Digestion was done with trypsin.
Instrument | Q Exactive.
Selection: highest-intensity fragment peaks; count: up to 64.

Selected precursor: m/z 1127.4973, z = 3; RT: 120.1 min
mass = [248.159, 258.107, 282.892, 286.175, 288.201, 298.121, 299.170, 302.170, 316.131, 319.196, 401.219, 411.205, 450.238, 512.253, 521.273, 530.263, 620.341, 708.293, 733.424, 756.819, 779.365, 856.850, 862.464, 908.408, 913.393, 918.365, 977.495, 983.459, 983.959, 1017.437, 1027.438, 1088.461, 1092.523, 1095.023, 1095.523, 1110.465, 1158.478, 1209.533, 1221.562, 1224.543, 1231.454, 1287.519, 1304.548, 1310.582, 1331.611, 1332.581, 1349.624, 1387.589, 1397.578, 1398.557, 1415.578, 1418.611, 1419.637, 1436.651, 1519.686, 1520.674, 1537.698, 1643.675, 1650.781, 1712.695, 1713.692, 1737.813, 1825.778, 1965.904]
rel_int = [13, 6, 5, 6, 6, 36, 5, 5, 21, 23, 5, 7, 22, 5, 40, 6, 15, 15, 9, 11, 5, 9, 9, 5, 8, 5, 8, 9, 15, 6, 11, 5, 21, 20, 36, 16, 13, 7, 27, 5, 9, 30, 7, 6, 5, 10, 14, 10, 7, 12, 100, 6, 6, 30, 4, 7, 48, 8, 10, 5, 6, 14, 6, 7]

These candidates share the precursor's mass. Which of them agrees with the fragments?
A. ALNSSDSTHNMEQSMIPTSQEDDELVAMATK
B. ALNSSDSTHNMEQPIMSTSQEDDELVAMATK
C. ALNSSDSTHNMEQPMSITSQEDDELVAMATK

Result: C, ALNSSDSTHNMEQPMSITSQEDDELVAMATK. The matched b and y ions number 22 for A, 23 for B and 26 for C.

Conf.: 99%
Annotation: 248.159 y2; 258.107 EQ internal; 298.121 PMS-H2O internal; 299.170 b3; 302.170 y3-NH3; 316.131 PMS internal; 319.196 y3; 450.238 y4; 521.273 y5; 530.263 PMSIT internal; 620.341 y6; 708.293 b13^2+; 733.424 y7; 756.819 b14^2+; 856.850 b16-H2O^2+; 862.464 y8; 913.393 b9; 977.495 y9; 983.459 y18^2+; 983.959 y18^2+ M+1; 1027.438 b10; 1092.523 y10; 1158.478 b11; 1221.562 y11; 1287.519 b12; 1331.611 y12-H2O; 1332.581 y12-NH3; 1349.624 y12; 1387.589 a13; 1397.578 b13-H2O; 1398.557 b13-NH3; 1415.578 b13; 1419.637 y13-NH3; 1436.651 y13; 1519.686 y14-H2O; 1520.674 y14-NH3; 1537.698 y14; 1643.675 b15; 1650.781 y15; 1712.695 b16-H2O; 1713.692 b16-H2O M+1; 1737.813 y16; 1825.778 b17-H2O; 1965.904 y18